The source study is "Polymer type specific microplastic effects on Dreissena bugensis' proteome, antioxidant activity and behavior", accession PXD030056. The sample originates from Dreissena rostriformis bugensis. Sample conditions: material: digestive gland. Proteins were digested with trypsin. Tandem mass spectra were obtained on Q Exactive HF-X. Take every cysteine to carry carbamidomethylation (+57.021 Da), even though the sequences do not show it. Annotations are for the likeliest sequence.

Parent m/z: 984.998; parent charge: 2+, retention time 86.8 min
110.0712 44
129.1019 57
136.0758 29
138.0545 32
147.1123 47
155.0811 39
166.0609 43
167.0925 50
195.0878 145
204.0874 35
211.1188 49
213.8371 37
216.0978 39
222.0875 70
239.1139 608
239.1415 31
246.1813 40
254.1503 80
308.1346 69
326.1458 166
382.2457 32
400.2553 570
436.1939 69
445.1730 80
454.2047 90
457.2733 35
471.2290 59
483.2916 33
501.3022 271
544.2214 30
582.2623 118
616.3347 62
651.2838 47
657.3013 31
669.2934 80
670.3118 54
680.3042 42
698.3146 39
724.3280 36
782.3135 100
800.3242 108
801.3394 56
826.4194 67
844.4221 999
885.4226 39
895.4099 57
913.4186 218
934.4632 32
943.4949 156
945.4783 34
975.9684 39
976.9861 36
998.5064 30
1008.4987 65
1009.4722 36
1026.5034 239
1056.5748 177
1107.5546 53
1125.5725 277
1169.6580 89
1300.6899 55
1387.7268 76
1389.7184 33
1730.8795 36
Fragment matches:
| m/z | ion |
|---|---|
| 147.1123 | y1 |
| 246.1813 | y2 |
| 400.2553 | y4 |
| 501.3022 | y5 |
| 616.3347 | y6 |
| 844.4221 | y8 |
| 943.4949 | y9 |
| 1056.5748 | y10 |
| 1169.6580 | y11 |
| 1300.6899 | y12 |
| 1387.7268 | y13 |
| 1730.8795 | y16 |
| 239.1139 | b2 |
| 326.1458 | b3 |
| 454.2047 | b4 |
| 582.2623 | b5 |
| 669.2934 | b6 |
| 913.4186 | b8 |
| 1026.5034 | b9 |
| 1125.5725 | b10 |
| 129.1019 | y1-H2O |
| 382.2457 | y4-H2O |
| 483.2916 | y5-H2O |
| 826.4194 | y8-H2O |
| 308.1346 | b3-H2O |
| 436.1939 | b4-H2O |
| 651.2838 | b6-H2O |
| 895.4099 | b8-H2O |
| 1008.4987 | b9-H2O |
| 1009.4722 | b9-NH3 |
| 1107.5546 | b10-H2O |
| 211.1188 | a2 |
| 885.4226 | a8 |
| 998.5064 | a9 |
| 155.0811 | internal-PG |
| 216.0978 | internal-SQ |
| 254.1503 | internal-PGV |
| 445.1730 | internal-PMDT |
| 110.0712 | imm(H) |
Putative IDs:
  THSQQSMILVPMDTPGVK, probability 99%
Mods: none
Calculated mass: 1967.9809 Da
Explained intensity: 81%
Bond coverage: 14 of 17
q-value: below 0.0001
Measured neutral mass: 1967.981 Da
Residues the ladder does not order: T1-H2, P11-M12, P15-G16